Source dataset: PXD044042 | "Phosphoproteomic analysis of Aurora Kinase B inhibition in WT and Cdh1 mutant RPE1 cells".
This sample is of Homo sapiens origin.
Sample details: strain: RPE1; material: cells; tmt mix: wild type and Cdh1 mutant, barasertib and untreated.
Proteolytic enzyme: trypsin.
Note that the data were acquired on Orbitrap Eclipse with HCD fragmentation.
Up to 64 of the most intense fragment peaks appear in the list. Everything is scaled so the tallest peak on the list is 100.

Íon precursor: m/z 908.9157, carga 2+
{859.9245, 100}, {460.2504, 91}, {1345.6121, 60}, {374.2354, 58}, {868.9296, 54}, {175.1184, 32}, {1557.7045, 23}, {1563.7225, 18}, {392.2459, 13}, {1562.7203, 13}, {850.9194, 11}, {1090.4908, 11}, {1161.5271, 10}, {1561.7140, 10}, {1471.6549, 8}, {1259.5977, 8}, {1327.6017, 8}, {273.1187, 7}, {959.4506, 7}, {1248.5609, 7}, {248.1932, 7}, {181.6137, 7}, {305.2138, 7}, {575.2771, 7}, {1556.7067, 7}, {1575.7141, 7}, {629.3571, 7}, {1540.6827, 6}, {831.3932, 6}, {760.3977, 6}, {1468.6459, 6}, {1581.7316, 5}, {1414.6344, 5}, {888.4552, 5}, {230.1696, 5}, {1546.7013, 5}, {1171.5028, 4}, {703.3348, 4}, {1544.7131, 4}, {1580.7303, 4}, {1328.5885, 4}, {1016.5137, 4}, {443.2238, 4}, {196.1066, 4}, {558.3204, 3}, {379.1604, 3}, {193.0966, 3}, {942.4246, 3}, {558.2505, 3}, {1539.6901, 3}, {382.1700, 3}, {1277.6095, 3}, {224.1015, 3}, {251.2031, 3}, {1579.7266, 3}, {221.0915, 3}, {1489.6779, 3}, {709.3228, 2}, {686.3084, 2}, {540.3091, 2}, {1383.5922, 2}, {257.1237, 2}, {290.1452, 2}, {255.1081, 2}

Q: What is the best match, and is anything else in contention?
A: [TMTpro]-S[Phospho]PSAMQQQDGLDR
Match confidence: 99%

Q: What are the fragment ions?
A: 175.1184 is y1, 257.1237 is int. QQ, 273.1187 is y2-NH3, 290.1452 is y2, 305.2138 is whole tag, 443.2238 is y4-NH3, 460.2504 is y4, 558.2505 is y5-NH3, 558.3204 is b3-H3PO4, 575.2771 is y5, 629.3571 is b4-H3PO4, 686.3084 is y6-NH3, 703.3348 is y6, 709.3228 is b4-H2O, 760.3977 is b5-H3PO4, 831.3932 is y7, 859.9245 is parent-H3PO4^2+, 888.4552 is b6-H3PO4, 942.4246 is y8-NH3, 959.4506 is y8, 1016.5137 is b7-H3PO4, 1090.4908 is y9, 1161.5271 is y10, 1248.5609 is y11, 1259.5977 is b9-H3PO4, 1327.6017 is y12-H2O, 1328.5885 is y12-NH3, 1345.6121 is y12

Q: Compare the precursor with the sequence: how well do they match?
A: The computed m/z is 908.9146; the error is therefore +1.2 ppm.

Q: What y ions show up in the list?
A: y1, y2, y4, y5, y6, y7, y8, y9, y10, y11 and y12.

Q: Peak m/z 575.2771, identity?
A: Ion y5 is the peak at m/z 575.2771: the last 5 residues (DGLDR), charge 1+.

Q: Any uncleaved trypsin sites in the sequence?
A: No site was missed.